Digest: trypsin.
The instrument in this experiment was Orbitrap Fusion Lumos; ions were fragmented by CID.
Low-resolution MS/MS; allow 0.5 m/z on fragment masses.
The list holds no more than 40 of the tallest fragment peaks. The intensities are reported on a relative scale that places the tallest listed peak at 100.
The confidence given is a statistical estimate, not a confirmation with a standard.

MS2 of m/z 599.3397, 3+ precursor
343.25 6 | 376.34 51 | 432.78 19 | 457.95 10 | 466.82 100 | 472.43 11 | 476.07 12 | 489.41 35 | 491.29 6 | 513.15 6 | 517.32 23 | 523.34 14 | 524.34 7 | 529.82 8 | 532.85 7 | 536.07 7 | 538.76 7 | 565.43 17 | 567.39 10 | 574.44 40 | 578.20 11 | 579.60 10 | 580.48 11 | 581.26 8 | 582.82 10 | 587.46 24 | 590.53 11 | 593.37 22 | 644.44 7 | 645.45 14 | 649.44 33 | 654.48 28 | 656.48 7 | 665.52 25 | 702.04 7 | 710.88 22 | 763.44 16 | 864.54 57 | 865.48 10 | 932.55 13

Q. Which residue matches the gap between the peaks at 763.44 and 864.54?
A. Measured gap 101.10 versus residue mass 101.05: a match to threonine (T).

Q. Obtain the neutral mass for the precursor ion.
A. Mass (neutral) 1794.997 Da, computed as (m/z − 1.00728) × 3.

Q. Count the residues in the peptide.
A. A total of 12 residues.

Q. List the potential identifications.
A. {"(tmt)-LPPPETPDAC(cam)LK(tmt)": "99%"}

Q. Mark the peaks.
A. 343.25 b1+ | 376.34 y1+ | 432.78 b6++ | 457.95 y6-H2O++ | 466.82 y6++ | 472.43 b7-H2O++ or y2-NH3+ | 489.41 y2+ | 517.32 y7++ | 529.82 b8-H2O++ | 538.76 b8++ | 565.43 b9-H2O++ | 574.44 b9++ | 593.37 p-H2O+++ | 645.45 b10-H2O++ | 649.44 y3+ | 654.48 b10++ | 702.04 b11-H2O++ | 710.88 b11++ | 763.44 b5+ | 864.54 b6+ | 865.48 b6+ iso1 | 932.55 y6+